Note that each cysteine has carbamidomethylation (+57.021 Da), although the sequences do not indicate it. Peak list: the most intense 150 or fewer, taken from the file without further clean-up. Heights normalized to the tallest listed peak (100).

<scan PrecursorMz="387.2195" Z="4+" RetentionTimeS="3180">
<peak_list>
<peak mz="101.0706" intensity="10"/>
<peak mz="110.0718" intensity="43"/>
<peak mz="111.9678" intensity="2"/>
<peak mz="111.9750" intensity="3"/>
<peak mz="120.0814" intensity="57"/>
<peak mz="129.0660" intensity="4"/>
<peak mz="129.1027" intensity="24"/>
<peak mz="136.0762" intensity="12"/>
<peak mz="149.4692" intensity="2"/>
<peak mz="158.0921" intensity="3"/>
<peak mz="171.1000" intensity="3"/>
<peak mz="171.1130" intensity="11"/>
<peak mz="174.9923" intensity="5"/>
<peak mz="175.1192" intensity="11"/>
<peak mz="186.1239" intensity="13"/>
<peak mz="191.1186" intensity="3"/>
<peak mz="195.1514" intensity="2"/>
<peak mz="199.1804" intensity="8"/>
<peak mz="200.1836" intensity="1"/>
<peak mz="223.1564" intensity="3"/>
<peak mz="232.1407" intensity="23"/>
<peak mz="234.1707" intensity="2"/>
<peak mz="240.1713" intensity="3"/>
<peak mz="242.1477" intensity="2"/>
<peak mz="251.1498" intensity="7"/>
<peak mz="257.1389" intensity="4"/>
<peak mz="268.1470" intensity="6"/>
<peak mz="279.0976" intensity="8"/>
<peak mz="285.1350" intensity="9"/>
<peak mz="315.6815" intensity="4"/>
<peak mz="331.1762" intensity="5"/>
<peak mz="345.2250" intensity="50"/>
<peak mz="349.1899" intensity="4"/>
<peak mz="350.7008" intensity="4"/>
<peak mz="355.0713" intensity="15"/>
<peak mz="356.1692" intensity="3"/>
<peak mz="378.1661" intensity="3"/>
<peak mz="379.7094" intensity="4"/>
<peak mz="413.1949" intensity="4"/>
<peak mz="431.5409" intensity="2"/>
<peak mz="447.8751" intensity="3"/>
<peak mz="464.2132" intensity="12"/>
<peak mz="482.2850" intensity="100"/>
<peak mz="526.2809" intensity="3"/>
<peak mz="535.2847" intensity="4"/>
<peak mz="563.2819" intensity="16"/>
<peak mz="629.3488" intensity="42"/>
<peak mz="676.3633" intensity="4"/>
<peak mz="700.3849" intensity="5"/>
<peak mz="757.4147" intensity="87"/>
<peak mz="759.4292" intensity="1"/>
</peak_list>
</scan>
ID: GKYDVLIGAFHLGR
Confidence: 0.99
Formula: C72H112N20O18
Monoisotopic mass: 1544.8463 Da
Mass error: +1.6 ppm
Backbone bonds with an ion: 12 of 13
Order taken from the database: G1-K2
Explained peaks: [(482.2850, "y4"), (757.4147, "y7"), (120.0814, "immonium F"), (345.2250, "y3"), (110.0718, "immonium H"), (629.3488, "y5"), (232.1407, "y2"), (563.2819, "b5"), (186.1239, "b2"), (464.2132, "b4"), (136.0762, "immonium Y"), (175.1192, "y1"), (171.1130, "int IG"), (101.0706, "int GA-CO"), (285.1350, "int FH"), (279.0976, "int YD"), (251.1498, "int HL"), (700.3849, "y6"), (331.1762, "b3-H2O"), (676.3633, "b6"), (535.2847, "a5"), (350.7008, "y6²⁺"), (129.0660, "int GA"), (413.1949, "int GAFH"), (257.1389, "int FH-CO"), (349.1899, "b3"), (223.1564, "int HL-CO"), (158.0921, "y1-NH3"), (356.1692, "int AFH"), (378.1661, "int YDV")]

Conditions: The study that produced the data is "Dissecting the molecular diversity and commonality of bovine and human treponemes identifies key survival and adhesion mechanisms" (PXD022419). Recorded for this sample: organism: Treponema pedis; material: cell pellet. The sample was digested using trypsin. Mass spectrometer used: Q Exactive.